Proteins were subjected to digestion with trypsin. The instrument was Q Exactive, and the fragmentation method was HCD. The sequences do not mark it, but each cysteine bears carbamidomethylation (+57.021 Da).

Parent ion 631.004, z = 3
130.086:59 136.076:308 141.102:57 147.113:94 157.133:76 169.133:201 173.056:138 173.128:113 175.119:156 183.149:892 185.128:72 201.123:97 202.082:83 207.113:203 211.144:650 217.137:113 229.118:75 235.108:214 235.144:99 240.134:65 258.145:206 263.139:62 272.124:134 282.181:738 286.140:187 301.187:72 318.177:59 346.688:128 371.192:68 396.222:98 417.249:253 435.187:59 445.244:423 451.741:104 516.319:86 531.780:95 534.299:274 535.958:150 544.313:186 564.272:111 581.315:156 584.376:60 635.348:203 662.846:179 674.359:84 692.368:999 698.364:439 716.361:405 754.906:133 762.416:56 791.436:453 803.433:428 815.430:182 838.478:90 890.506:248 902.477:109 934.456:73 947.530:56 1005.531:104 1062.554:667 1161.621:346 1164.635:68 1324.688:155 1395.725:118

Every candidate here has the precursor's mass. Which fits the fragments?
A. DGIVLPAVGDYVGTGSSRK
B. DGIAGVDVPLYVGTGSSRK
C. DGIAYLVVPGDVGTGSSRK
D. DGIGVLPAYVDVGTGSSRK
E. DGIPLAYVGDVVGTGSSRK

E, DGIPLAYVGDVVGTGSSRK. b and y ions matched: 11 for A, 12 for B, 11 for C, 12 for D and 22 for E.

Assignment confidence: 0.99
Annotated peaks: y1-NH3 (130.086) | imm Y (136.076) | y1 (147.113) | internal LA-CO (157.133) | b2 (173.056) | internal IP-CO (183.149) | internal LA (185.128) | internal AY-CO (207.113) | internal IP (211.144) | internal AY (235.108) | internal YV-CO (235.144) | a3 (258.145) | internal YV (263.139) | internal VGD (272.124) | internal PLA (282.181) | b3 (286.140) | y6^2 (318.177) | y7^2 (346.688) | internal VGDV (371.192) | y8^2 (396.222) | internal YVGD (435.187) | internal PLAY (445.244) | y11^2 (531.780) | y5 (534.299) | y16^3 (535.958) | internal PLAYV (544.313) | y12^2 (581.315) | y6 (635.348) | y13^2 (662.846) | y7-H2O (674.359) | y7 (692.368) | y14^2 (698.364) | y15^2 (754.906) | y8 (791.436) | y16^2 (803.433) | y9 (890.506) | y10 (1005.531) | y11 (1062.554) | y12 (1161.621) | y13 (1324.688) | y14 (1395.725)